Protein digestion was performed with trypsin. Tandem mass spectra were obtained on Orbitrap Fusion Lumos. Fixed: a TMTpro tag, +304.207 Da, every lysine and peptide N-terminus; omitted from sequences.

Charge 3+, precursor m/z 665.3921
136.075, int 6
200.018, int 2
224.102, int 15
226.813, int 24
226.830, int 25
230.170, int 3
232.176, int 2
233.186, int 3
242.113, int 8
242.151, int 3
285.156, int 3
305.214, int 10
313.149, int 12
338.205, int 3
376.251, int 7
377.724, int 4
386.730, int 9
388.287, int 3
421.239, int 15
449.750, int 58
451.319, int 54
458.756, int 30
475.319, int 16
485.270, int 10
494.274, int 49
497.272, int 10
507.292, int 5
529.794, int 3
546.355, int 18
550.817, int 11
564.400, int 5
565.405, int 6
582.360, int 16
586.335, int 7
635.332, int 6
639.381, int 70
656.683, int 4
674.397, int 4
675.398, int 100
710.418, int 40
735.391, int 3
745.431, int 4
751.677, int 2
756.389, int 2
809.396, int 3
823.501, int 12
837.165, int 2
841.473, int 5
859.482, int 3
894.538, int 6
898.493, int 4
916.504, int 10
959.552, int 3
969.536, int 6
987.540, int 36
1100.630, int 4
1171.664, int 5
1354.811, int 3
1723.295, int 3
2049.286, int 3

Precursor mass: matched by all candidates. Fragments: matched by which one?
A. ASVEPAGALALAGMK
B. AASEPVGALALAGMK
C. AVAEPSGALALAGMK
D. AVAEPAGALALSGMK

C, sequence AVAEPSGALALAGMK.

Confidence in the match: very strong, 99%
Peak annotations:
- int. PSG-H2O, 224.102
- int. PSG, 242.113
- int. GAL, 242.151
- intact tag, 305.214
- int. PSGA, 313.149
- b1+, 376.251
- y1+, 451.319
- b2+, 475.319
- int. PSGALA, 497.272
- b3+, 546.355
- y2+, 582.360
- y3+, 639.381
- b4+, 675.398
- y4+, 710.418
- y5+, 823.501
- b6-H2O+, 841.473
- b6+, 859.482
- y6+, 894.538
- b7-H2O+, 898.493
- b7+, 916.504
- a8+, 959.552
- b8-H2O+, 969.536
- b8+, 987.540
- b9+, 1100.630
- b10+, 1171.664